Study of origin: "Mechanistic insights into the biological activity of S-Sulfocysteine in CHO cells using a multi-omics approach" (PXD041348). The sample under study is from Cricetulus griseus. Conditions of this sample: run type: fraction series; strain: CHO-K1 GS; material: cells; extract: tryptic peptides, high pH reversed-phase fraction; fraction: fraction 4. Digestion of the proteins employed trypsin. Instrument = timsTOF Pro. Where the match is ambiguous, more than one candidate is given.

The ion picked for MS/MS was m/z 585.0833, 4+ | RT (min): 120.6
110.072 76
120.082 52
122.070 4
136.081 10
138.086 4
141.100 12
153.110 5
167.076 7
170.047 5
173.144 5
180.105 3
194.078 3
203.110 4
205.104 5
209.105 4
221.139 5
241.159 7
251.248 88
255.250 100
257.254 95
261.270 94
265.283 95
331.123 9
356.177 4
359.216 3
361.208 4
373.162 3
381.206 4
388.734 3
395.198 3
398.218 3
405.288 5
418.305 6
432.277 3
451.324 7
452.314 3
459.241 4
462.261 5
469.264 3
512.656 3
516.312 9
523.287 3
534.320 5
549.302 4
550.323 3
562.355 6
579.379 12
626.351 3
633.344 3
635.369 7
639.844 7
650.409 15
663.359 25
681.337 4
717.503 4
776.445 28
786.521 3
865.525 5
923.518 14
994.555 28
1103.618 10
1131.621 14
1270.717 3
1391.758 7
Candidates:
- [+304.2071]-QTELFAHFIQPAAQK[+304.2071] 99%
Molecular formula: C96[13C]14H171N23[15N]4O28
Mass error: -4.1 ppm
Share of listed intensity explained: 33%
Backbone bonds with an ion: 11 of 14
Observed mass: 2336.304 Da
Matched peaks: imm. H at 110.07, imm. F at 120.08, int(HFI) at 398.22, y_1 at 451.32, b_2-H2O at 516.31, b_2 at 534.32, y_2-NH3 at 562.36, y_2 at 579.38, a_3 at 635.37, b_8++ at 639.84, y_3 at 650.41, b_3 at 663.36, b_4 at 776.45, b_5 at 923.52, b_6 at 994.56, a_7 at 1103.62, b_7 at 1131.62, b_9 at 1391.76